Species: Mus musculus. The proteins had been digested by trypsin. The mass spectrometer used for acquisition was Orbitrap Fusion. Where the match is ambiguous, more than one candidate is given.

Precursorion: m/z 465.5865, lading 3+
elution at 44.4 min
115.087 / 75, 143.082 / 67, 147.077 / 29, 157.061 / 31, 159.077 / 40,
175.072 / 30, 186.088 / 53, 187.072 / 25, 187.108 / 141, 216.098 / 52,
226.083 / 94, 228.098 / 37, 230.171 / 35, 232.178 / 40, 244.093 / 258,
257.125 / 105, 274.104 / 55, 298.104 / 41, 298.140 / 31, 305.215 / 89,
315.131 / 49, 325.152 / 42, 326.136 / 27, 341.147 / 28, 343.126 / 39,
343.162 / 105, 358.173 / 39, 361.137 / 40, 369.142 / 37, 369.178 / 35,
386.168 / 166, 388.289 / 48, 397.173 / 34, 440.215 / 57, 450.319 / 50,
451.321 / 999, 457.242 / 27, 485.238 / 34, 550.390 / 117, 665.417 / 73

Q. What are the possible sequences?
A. AANEVSSADVK(+304.21)
Estimated confidence: 99%

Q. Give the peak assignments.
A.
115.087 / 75 [a(2)], 143.082 / 67 [b(2)], 147.077 / 29 [internal-SS-CO], 157.061 / 31 [internal-SS-H2O], 159.077 / 40 [internal-SA],
175.072 / 30 [internal-SS], 186.088 / 53 [internal-AN], 187.072 / 25 [internal-AD], 187.108 / 141 [internal-VS], 216.098 / 52 [internal-NE-CO],
226.083 / 94 [internal-NE-H2O], 228.098 / 37 [?], 230.171 / 35 [?], 232.178 / 40 [?], 244.093 / 258 [internal-NE],
257.125 / 105 [b(3)], 274.104 / 55 [internal-SAD], 298.104 / 41 [?], 298.140 / 31 [?], 305.215 / 89 [whole tag],
315.131 / 49 [internal-ANE], 325.152 / 42 [internal-NEV-H2O], 326.136 / 27 [?], 341.147 / 28 [?], 343.126 / 39 [?],
343.162 / 105 [internal-NEV], 358.173 / 39 [a(4)], 361.137 / 40 [internal-SSAD], 369.142 / 37 [b(4)-NH3], 369.178 / 35 [?],
386.168 / 166 [b(4)], 388.289 / 48 [?], 397.173 / 34 [?], 440.215 / 57 [?], 450.319 / 50 [?],
451.321 / 999 [y(1)], 457.242 / 27 [a(5)], 485.238 / 34 [b(5)], 550.390 / 117 [y(2)], 665.417 / 73 [y(3)]

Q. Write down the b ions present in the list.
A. b2, b3, b4 and b5.